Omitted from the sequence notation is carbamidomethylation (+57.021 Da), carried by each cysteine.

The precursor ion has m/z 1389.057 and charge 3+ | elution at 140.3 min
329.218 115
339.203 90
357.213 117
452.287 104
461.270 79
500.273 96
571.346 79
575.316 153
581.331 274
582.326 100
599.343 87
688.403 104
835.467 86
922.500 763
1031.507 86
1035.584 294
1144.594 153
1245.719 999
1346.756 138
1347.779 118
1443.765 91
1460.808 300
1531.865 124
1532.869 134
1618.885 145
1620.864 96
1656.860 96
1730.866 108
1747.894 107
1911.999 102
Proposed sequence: TVGVLEPGIEKVEDYLGIDNLYESANTPLISFLNNSIK (0.90)
Formula: C188H298N44O62; Matched intensity: 84%; Backbone bonds with an ion: 14 of 37; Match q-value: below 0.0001; Observed mass: 4164.149 Da; Order taken from the database: T1-V4, L5-E6, P7-Y22, P28-L29, N35-K38
Annotation:
461.27	y4
575.32	y5
688.40	y6
835.47	y7
922.50	y8
1035.58	y9
1245.72	y11
1346.76	y12
1460.81	y13
1531.87	y14
1618.89	y15
1747.89	y16
357.21	b4
599.34	b6
329.22	y3-H2O
1443.77	y13-NH3
339.20	b4-H2O
452.29	b5-H2O
581.33	b6-H2O
1656.86	b31-H2O²⁺
571.35	a6
1532.87	y14+i

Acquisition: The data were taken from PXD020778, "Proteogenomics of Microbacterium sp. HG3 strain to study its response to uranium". Organism(s): Microbacterium sp. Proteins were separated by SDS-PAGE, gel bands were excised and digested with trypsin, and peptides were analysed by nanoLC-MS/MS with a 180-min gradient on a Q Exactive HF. The sample: strain: HG3. For digestion, trypsin was used. Instrument | Q Exactive HF.